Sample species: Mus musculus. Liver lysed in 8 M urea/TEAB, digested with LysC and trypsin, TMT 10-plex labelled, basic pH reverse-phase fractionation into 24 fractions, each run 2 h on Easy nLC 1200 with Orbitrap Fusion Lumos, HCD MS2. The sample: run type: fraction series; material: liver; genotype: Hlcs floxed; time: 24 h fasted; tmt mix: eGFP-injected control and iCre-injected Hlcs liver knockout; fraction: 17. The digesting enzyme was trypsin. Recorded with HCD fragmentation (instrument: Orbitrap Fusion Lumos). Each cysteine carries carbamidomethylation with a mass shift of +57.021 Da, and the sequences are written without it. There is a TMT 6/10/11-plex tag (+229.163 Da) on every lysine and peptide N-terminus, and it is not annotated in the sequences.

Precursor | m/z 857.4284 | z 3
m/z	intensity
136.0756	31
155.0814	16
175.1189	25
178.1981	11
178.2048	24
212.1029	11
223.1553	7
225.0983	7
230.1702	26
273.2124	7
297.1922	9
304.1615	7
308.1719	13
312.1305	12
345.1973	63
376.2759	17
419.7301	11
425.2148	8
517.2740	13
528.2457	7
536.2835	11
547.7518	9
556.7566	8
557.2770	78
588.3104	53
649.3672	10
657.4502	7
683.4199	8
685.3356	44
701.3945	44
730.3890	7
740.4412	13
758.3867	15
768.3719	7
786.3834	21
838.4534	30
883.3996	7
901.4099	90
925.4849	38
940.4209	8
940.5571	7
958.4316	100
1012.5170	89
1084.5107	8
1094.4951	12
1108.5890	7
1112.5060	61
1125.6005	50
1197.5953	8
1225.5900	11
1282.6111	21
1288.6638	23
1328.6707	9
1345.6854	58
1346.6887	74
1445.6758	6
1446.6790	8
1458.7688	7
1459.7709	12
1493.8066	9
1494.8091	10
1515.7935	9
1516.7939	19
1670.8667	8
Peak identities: {"136.0756": "imm. Y", "155.0814": "int GP", "175.1189": "y1", "212.1029": "int GPG", "225.0983": "int SH", "230.1702": "tag ion", "304.1615": "y2", "312.1305": "int SSH", "345.1973": "b1", "419.7301": "y7 2+", "425.2148": "int LSSH", "517.2740": "y4", "557.2770": "b3", "588.3104": "y5", "685.3356": "b4", "701.3945": "y6", "758.3867": "a5", "768.3719": "b5-H2O", "786.3834": "b5", "838.4534": "y7", "883.3996": "b6-H2O", "901.4099": "b6", "925.4849": "y8", "940.4209": "b7-H2O", "958.4316": "b7", "1012.5170": "y9", "1084.5107": "a9", "1094.4951": "b9-H2O", "1112.5060": "b9", "1125.6005": "y10", "1197.5953": "a10", "1225.5900": "b10", "1282.6111": "b11", "1288.6638": "y11", "1328.6707": "y12-NH3", "1345.6854": "y12", "1346.6887": "y12 isotope", "1445.6758": "b12", "1446.6790": "b12 isotope", "1458.7688": "y13", "1459.7709": "y13 isotope", "1515.7935": "y14"}
First choice: DPDQTDGPGLGYLSSHIANVER
ID confidence: 99%
Lower-ranked matches: none close
Modified residues: only the fixed ones | Elemental formula: C107[13C]4H173N30[15N]O39 | Monoisotopic mass: 2569.2611 Da | Bonds covered: 19 of 21 | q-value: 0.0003 | From protein: Gelsolin (Gsn, P13020) | Protein positions: 396-417 | Measured neutral mass: 2569.263 Da | Residues the ladder does not order: P2-D3, N19-V20